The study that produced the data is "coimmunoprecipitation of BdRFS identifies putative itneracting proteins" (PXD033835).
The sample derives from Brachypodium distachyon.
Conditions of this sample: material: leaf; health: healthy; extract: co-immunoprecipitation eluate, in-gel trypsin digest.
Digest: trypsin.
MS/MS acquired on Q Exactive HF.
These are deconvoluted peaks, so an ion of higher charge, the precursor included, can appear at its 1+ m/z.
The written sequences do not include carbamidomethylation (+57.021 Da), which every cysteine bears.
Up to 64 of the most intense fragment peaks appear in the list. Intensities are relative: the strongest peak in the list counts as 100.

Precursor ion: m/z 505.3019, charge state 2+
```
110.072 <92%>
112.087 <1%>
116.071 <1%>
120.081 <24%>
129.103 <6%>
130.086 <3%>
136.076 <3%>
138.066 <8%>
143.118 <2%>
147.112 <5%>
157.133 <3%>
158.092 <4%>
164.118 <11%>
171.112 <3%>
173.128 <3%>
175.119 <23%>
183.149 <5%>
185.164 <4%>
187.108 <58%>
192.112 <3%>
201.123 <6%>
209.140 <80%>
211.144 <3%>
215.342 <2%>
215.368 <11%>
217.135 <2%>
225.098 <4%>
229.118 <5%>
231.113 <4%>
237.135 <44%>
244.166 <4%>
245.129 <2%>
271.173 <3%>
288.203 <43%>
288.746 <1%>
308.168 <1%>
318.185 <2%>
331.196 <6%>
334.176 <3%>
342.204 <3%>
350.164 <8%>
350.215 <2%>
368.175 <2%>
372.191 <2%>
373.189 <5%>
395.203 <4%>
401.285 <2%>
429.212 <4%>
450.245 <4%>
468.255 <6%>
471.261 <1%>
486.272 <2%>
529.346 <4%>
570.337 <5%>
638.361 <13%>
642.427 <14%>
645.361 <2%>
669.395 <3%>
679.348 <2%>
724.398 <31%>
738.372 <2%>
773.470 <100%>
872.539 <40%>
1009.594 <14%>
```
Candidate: HVMLQLLR (99%)
Mods: none | Error: -1.0 ppm | Intensity explained: 63% | Bond coverage: 7 of 7 | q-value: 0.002 | Protein match: Glucose-1-phosphate adenylyltransferase (LOC100832788, I1I399) | Position in protein: 304-311 | Measured neutral mass: 1008.589 Da
Fragment matches: y6 (773.470) | immonium H (110.072) | a2 (209.140) | b2 (237.135) | y2 (288.203) | y7 (872.539) | y1 (175.119) | precursor (1009.594) | y5 (642.427) | b3-H2O (350.164) | MLQ internal (373.189) | y1-NH3 (158.092) | y4 (529.346) | y2-NH3 (271.173) | MLQL internal (486.272) | y3 (401.285) | b3 (368.175) | immonium R-NH3 (112.087)